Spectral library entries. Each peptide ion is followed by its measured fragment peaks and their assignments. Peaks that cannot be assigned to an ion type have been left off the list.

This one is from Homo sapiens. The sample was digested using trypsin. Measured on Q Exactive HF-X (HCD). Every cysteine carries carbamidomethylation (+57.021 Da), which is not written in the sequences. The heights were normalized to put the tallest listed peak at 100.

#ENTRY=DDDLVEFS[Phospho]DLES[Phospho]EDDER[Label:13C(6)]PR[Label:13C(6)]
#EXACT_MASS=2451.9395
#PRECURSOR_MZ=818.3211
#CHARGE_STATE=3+
pk 203.066 9 a2 / pk 231.061 31 b2 / pk 278.192 15 y2 / pk 328.078 6 b3-H2O / pk 346.088 100 b3 /
pk 431.178 14 a4 / pk 440.315 7 y3 / pk 441.164 3 b4-H2O / pk 459.172 25 b4 / pk 499.243 6 y8-H3PO4++ /
pk 530.247 3 a5 / pk 558.244 3 b5 / pk 563.766 6 y9-H3PO4++ / pk 569.355 17 y4 / pk 620.304 33 y10-H3PO4++ /
pk 669.298 7 y10++ / pk 677.817 7 y11-H3PO4++ / pk 684.382 8 y5 / pk 726.807 3 y11++ / pk 761.316 12 y12-H3PO4++ /
pk 799.409 5 y6 / pk 834.847 12 y13-H3PO4++ / pk 928.448 3 y7 / pk 948.907 18 y15-H3PO4++ / pk 997.479 6 y8-H3PO4 /
pk 1005.440 3 y16-H3PO4++ / pk 1095.456 4 y8 / pk 1126.526 4 y9-H3PO4
Posterior probability: 0.99